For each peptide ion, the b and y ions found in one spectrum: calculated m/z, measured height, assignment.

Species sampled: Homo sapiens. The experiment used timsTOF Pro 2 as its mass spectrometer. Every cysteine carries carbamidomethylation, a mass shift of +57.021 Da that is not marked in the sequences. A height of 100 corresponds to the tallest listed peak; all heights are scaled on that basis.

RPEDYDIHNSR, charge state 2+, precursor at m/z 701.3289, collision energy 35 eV
498.231 38 b4+
626.337 61 y5+
776.321 100 b6+
904.427 53 y7+
1019.454 67 y8+
1026.464 73 b8+
1148.497 80 y9+

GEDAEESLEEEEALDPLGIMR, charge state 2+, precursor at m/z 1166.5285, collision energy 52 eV
476.265 100 y4+
502.178 81 b5+
631.221 43 b6+
686.402 90 y6+
718.253 31 b7+
831.337 15 b8+
914.513 31 y8+
985.550 35 y9+
1114.593 33 y10+
1372.678 27 y12+

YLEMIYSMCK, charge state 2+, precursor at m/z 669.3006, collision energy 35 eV
277.155 19 b2+
307.143 32 y2+
406.197 43 b3+
438.184 18 y3+
525.216 56 y4+
537.238 37 b4+
650.322 16 b5+
688.279 42 y5+
801.363 56 y6+
932.404 45 y7+
1061.446 100 y8+
1174.531 2 y9+

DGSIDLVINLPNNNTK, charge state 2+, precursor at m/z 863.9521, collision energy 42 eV
260.088 45 b3+
373.172 30 b4+
476.246 22 y4+
488.199 65 b5+
590.289 22 y5+
601.283 100 b6+
687.342 61 y6+
700.351 39 b7+
800.426 31 y7+
813.435 21 b8+
914.469 48 y8+
927.478 16 b9+
1027.553 82 y9+
1040.562 26 b10+
1126.621 23 y10+
1137.615 36 b11+
1239.706 56 y11+
1251.658 25 b12+
1354.733 10 y12+

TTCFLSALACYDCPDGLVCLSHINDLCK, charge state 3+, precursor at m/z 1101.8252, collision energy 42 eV
420.228 48 y3+
510.202 29 b4+
623.286 28 b5+
710.318 26 b6+
762.381 29 y6+
781.355 52 b7+
870.924 30 y15++
894.439 48 b8+
950.939 38 y16++
965.476 15 b9+
986.472 26 y8+
1008.453 22 y17++
1089.984 19 y18++
1170.000 35 y19++
1205.518 100 y20++
1259.587 7 y10+
1262.060 46 y21++
1297.579 33 y22++
1328.089 31 b23++
1341.095 44 y23++

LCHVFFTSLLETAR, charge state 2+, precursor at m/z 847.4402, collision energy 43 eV
347.204 69 y3+
411.181 83 b3+
510.249 69 b4+
789.446 52 y7+
804.386 45 b6+
890.494 47 y8+
992.466 72 b8+
1037.563 82 y9+
1184.631 100 y10+
1283.699 78 y11+

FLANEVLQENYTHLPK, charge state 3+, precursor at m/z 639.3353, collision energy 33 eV
261.160 40 b2+
357.250 100 y3+
621.828 66 y10++
671.362 53 y11++
674.351 45 b6+
792.904 61 y13++
828.423 58 y14++
836.920 48 b14++
884.965 99 y15++
1001.505 63 y8+
1129.564 63 y9+

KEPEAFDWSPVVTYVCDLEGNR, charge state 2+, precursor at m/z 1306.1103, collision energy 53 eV
475.226 54 y4+
484.240 59 b4+
555.277 42 b5+
588.310 91 y5+
817.373 50 b7+
863.368 47 y7+
962.436 53 y8+
1090.484 68 b9+
1125.499 100 y9+
1226.547 64 y10+
1286.605 54 b11+
1486.721 73 b13+
1521.737 75 y13+
1608.769 53 y14+

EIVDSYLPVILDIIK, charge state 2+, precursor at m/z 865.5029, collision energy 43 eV
243.134 17 b2+
342.202 36 b3+
373.281 18 y3+
457.229 56 b4+
488.308 11 y4+
544.261 16 b5+
601.392 33 y5+
707.325 30 b6+
714.476 37 y6+
813.544 41 y7+
820.409 19 b7+
910.597 100 y8+
1016.530 14 b9+
1023.681 28 y9+
1129.614 10 b10+
1186.745 19 y10+
1242.698 16 b11+
1273.777 9 y11+
1388.804 16 y12+
1487.872 14 y13+

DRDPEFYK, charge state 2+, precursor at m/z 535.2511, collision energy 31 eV
272.135 13 b2+
310.176 13 y2+
387.162 53 b3+
457.245 35 y3+
484.215 23 b4+
586.287 19 y4+
613.258 100 b5+
683.340 29 y5+
760.326 48 b6+
798.367 7 y6+
923.389 32 b7+

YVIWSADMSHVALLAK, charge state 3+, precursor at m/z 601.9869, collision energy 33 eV
263.139 100 b2+
331.234 70 y3+
376.223 62 b3+
444.318 53 y4+
542.795 55 y10++
578.313 84 y11++
614.424 49 y6+
621.829 44 y12++
714.869 49 y13++
751.482 70 y7+
838.515 39 y8+
969.555 46 y9+
1084.582 61 y10+

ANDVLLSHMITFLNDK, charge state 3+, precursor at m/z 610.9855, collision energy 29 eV
400.183 56 b4+
489.267 70 y4+
559.787 55 y9++
636.335 33 y5+
659.845 55 y11++
716.387 100 y12++
737.383 52 y6+
765.921 71 y13++
823.435 51 y14++
850.442 56 b8+
880.456 61 y15++
981.507 56 y8+
1118.566 21 y9+
1205.598 62 y10+